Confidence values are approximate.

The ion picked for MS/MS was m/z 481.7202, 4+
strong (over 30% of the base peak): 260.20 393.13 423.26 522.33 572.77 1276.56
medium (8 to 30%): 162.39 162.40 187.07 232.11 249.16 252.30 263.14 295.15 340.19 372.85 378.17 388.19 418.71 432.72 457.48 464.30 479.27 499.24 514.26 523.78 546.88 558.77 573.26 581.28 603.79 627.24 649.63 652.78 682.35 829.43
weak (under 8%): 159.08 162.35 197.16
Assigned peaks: y2 (260.20), y3 (423.26), y4 (522.33), y6 (829.43), b3-H3PO4 (393.13), b5-H3PO4 (627.24), b6-H3PO4^2 (378.17), b8-H3PO4^2 (499.24), b9-H3PO4^2 (572.77), b10-H3PO4^2 (652.78), int VY (263.14)
Suggested sequence: S[Phospho]RS[Phospho]PHKLEFC[Carbamidomethyl]VYLK (confidence 99%)
Modified residues: phosphorylation on S1, phosphorylation on S3 and carbamidomethylation on C10
Error: +0.1 ppm
Explained intensity: 48%
Backbone bonds with an ion: 4 of 13
Source protein: RNA-binding protein 12-like (LOC113111124, A0A6P6QGT0)
Residues: 415-428
Precursor neutral mass: 1922.852 Da
Order taken from the database: S1-E8, F9-C10, L13-K14

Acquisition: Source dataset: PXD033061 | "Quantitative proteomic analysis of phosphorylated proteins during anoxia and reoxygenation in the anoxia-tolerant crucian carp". Species of origin: Carassius carassius. Sample details: material: brain; extract: phosphopeptides (TiO2 enrichment). The sample was digested using trypsin. Source instrument: Q Exactive.